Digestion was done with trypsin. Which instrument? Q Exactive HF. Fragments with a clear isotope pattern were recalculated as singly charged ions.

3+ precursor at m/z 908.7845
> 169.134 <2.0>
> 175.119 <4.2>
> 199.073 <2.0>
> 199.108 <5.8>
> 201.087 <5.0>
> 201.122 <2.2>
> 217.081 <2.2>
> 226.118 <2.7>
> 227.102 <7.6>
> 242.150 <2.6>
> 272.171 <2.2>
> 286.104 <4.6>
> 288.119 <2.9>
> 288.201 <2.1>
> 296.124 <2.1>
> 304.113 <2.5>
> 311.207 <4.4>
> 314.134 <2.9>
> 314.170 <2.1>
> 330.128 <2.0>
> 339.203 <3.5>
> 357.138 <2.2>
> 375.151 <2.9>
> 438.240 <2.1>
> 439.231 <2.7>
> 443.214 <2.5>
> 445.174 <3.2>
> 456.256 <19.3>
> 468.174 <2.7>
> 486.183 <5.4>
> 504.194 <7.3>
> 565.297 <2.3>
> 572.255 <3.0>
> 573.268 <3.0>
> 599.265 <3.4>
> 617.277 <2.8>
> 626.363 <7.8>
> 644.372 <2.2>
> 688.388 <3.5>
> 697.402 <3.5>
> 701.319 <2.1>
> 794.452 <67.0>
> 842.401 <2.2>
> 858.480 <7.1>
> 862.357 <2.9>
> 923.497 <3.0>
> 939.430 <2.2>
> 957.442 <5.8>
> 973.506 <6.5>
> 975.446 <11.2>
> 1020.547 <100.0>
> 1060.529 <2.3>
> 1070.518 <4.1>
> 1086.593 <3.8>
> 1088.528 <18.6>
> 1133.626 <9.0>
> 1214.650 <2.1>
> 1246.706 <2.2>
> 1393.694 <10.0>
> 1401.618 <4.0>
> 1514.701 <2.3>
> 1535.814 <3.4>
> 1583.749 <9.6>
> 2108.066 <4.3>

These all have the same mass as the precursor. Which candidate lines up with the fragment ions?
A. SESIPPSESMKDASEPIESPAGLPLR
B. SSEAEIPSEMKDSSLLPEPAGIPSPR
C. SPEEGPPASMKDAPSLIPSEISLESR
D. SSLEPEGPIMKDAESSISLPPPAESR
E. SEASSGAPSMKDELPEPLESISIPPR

Option B: SSEAEIPSEMKDSSLLPEPAGIPSPR. Totals of matched b and y ions: 4 for A, 16 for B, 2 for C, 1 for D and 5 for E.

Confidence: almost certain, 98%
Fragment annotation:
* 175.119 = y1
* 199.073 = internal SE-H2O
* 199.108 = internal PE-CO
* 201.087 = internal EA
* 201.122 = internal SL
* 217.081 = internal SE
* 226.118 = internal PAG
* 227.102 = internal PE
* 242.150 = internal AGI
* 272.171 = y2
* 286.104 = b3-H2O
* 288.119 = internal SEA
* 296.124 = internal PSE-H2O
* 304.113 = b3
* 314.134 = internal PSE
* 314.170 = internal AEI
* 330.128 = internal EAE
* 339.203 = internal PAGI
* 357.138 = b4-H2O
* 375.151 = b4
* 439.231 = y4-NH3
* 443.214 = internal EAEI
* 445.174 = internal PSEM
* 456.256 = y4
* 486.183 = b5-H2O
* 504.194 = b5
* 565.297 = internal PEPAGI
* 573.268 = internal PSEMK
* 599.265 = b6-H2O
* 617.277 = b6
* 626.363 = y6
* 697.402 = y7
* 794.452 = y8
* 923.497 = y9
* 957.442 = b18-NH3++
* 1020.547 = y10
* 1133.626 = y11
* 1246.706 = y12
* 1535.814 = y15
* 2108.066 = y20